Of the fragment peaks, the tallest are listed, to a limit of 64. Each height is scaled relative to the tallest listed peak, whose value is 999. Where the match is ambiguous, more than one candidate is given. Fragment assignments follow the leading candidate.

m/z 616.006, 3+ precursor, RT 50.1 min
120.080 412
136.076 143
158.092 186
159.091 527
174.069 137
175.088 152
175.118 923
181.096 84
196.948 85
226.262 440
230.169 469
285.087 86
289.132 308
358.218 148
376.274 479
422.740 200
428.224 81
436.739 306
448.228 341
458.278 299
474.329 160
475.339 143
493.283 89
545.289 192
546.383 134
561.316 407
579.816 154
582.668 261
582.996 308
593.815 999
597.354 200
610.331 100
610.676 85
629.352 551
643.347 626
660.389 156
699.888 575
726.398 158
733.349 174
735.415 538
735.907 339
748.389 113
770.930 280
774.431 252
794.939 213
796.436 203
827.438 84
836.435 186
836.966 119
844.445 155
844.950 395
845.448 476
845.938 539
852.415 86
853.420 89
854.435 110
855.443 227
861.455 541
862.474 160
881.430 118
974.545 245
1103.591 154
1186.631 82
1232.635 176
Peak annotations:
- 175.118: y1 +R
- 448.228: y4 +AAM
- 561.316: y5 +L
- 660.389: y6 +V
- 774.431: y7 +N
- 861.455: y8 +S
- 974.545: y9 +L
- 1103.591: y10 +E
- 1232.635: y11 +E
- 458.278: b1 +(+229.16)-K(+100.02)
- 436.739: b4^2+ +REE
- 493.283: b5^2+ +L
- 1186.631: b7 +SN
- 593.815: b7^2+
- 643.347: b8^2+ +V
- 699.888: b9^2+ +L
- 735.415: b10^2+ +A
- 770.930: b11^2+ +A
- 836.435: b12^2+ +M
- 158.092: y1-NH3
- 289.132: y2-NH3
- 844.445: y8-NH3
- 597.354: b2-NH3
- 726.398: b3-NH3
- 855.443: b4-NH3
- 428.224: b4-NH3^2+
- 827.438: b12-H2O^2+
- 610.331: parent-NH3^3+
- 230.169: cleaved tag
Leading candidate: (+229.16)-K(+100.02)REELSNVLAAMR [0.90]
Mods: a TMT 6/10/11-plex tag on the N-terminus and succinylation on K1
Chemical formula: C75[13C]4H137N22[15N]O25S
Theoretical neutral mass: 1844.9981 Da
Matched intensity: 53%
Bonds covered: 12 of 12
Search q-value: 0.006
Protein match: Large ribosomal subunit protein eL36 (RPL36, Q9Y3U8)
Taxon: Homo sapiens
Order taken from the database: none

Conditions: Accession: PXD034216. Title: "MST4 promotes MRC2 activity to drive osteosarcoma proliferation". organism=Homo sapiens. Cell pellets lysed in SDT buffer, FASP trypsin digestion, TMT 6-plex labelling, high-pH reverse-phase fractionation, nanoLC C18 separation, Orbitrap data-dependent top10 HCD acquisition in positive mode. For digestion, trypsin was used. The peptide ions were fragmented by HCD; the mass spectrometer was Orbitrap Fusion.